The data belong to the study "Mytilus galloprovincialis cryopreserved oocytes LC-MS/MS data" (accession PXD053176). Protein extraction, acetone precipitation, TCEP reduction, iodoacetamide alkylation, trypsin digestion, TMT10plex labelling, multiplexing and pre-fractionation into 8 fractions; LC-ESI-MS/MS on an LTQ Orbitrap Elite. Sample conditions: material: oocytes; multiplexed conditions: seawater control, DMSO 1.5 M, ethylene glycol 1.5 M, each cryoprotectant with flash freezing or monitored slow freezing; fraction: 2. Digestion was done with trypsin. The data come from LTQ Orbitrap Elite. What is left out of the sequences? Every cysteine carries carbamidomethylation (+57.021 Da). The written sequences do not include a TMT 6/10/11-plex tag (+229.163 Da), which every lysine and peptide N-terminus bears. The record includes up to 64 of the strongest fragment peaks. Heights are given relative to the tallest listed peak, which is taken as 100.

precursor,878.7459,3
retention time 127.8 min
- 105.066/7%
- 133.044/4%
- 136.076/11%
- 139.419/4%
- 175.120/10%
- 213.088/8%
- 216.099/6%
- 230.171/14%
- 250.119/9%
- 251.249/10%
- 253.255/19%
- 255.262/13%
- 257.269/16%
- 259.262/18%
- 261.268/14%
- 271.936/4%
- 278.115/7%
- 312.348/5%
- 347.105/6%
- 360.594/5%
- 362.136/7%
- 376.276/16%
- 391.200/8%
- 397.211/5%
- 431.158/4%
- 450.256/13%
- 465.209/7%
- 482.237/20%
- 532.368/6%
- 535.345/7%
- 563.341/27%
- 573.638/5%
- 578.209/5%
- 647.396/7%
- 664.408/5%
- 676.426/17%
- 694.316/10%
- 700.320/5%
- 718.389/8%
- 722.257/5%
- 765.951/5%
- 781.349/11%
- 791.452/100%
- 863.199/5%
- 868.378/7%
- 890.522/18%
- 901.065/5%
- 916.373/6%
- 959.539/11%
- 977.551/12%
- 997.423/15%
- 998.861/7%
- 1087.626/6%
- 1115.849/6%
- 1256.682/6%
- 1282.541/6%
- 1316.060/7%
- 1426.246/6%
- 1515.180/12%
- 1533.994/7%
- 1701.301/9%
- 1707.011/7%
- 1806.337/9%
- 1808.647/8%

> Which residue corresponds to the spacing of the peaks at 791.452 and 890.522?
Gap: 99.070 | Match: valine (V) | Residue mass: 99.068

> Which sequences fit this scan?
* GYILDVSQSCGEVESSPDYSGR (confidence 99%)

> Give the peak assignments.
y1 +R (175.12), y4 +YSG (482.24), y6 +PD (694.32), y7 +S (781.35), y8 +S (868.38), y9 +E (997.42), b2 +GY (450.26), b3 +I (563.34), b4 +L (676.43), b5 +D (791.45), b6 +V (890.52), b7 +S (977.55), y4-NH3 (465.21), b7-H2O (959.54), a3 (535.35), PD internal (213.09), SQ internal (216.10), CGE internal (347.11), Imm-C(cam) (133.04), Imm-Y (136.08), tag ion (230.17)

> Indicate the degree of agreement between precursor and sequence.
The computed m/z is 878.7445; the error is therefore +1.5 ppm.

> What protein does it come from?
ZP domain-containing protein (MGAL_10B089244, A0A8B6GJD2), residues 34 to 55.

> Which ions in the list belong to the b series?
b2, b3, b4, b5, b6 and b7.

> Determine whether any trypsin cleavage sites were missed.
No, none.